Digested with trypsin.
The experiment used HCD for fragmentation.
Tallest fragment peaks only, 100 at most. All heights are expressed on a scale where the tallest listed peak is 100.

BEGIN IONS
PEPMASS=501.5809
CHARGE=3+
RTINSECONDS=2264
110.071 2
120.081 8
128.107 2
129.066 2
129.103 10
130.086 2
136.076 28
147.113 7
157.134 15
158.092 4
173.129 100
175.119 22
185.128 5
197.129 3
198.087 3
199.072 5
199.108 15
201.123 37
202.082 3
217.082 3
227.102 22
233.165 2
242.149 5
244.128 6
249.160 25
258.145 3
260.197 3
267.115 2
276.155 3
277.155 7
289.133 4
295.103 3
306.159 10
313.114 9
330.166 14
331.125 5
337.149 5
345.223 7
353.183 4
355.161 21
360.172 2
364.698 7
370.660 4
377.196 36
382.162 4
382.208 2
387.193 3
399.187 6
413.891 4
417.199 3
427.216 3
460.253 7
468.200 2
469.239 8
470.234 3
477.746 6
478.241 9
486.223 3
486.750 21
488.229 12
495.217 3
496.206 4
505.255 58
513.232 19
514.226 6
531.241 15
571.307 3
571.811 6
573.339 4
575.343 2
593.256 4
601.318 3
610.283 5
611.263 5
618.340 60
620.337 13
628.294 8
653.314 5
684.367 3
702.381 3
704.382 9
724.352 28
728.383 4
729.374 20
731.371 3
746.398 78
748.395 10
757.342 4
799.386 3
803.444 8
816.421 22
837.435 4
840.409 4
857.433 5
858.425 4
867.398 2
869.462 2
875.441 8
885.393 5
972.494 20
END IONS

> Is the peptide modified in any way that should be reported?
None.

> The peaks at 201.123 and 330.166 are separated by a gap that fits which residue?
The separation is 129.043, consistent with glutamate (E) at residue mass 129.043.

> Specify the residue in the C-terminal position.
Arginine, i.e. R.

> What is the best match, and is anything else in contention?
SLESNPEQLQAMR, 99%

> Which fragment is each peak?
175.119 y1, 306.159 y2, 377.196 y3, 505.255 y4, 618.340 y5, 746.398 y6, 875.441 y7, 972.494 y8, 486.750 y8++, 201.123 b2, 330.166 b3, 417.199 b4, 531.241 b5, 628.294 b6, 757.342 b7, 885.393 b8, 158.092 y1-NH3, 289.133 y2-NH3, 360.172 y3-NH3, 488.229 y4-NH3, 601.318 y5-NH3, 729.374 y6-NH3, 857.433 y7-H2O, 477.746 y8-H2O++, 478.241 y8-NH3++, 399.187 b4-H2O, 513.232 b5-H2O, 610.283 b6-H2O, 611.263 b6-NH3, 173.129 a2, 199.072 int(ES-H2O), 199.108 int(PE-CO), 202.082 int(SN), 217.082 int(ES), 227.102 int(PE), 242.149 int(QL), 313.114 int(ESN-H2O), 331.125 int(ESN), 337.149 int(PEQ-H2O), 355.161 int(PEQ)

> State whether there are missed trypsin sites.
None were missed.

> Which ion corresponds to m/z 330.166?
m/z 330.166 represents b3, namely the first 3 residues (SLE), charge 1+.

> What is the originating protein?
Helicase MOV-10 (MOV10, Q9HCE1), residues 496 to 508.